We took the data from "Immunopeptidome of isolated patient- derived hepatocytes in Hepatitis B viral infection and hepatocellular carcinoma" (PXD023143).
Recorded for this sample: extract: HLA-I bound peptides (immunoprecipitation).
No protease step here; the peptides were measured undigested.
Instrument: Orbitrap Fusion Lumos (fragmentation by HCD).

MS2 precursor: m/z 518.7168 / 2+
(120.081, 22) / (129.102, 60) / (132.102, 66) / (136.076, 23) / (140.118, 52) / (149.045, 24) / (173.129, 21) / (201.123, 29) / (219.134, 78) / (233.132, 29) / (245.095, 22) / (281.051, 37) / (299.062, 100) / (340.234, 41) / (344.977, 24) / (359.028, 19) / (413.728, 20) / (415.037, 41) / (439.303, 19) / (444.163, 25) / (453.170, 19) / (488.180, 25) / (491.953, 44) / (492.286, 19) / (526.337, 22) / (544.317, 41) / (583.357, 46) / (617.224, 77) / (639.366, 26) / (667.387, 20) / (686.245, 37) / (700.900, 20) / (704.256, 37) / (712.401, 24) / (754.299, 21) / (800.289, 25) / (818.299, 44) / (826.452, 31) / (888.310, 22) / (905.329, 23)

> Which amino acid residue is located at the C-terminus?
Leucine or isoleucine [L/I].

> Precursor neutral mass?
1035.419 Da, where the mass equals 2 times (m/z − 1.00728).

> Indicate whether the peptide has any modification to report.
Yes, the peptide is modified: oxidation on M1.

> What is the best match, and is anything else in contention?
1. M[+15.9949]PENESNSL: 95%

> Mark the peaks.
132.102 (y1), 201.123 (y2-18), 219.134 (y2), 245.095 (b2), 488.180 (b4), 617.224 (b5), 686.245 (b6-18), 704.256 (b6), 754.299 (b7-64), 800.289 (b7-18), 818.299 (b7), 888.310 (b8-17), 905.329 (b8)

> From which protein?
Band 4.1-like protein 4A (EPB41L4A, Q9HCS5), residues 297 to 305.

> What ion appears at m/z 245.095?
For m/z 245.095, the assignment is b2: the first 2 residues (MP), charge 1+.

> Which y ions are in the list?
y1 and y2.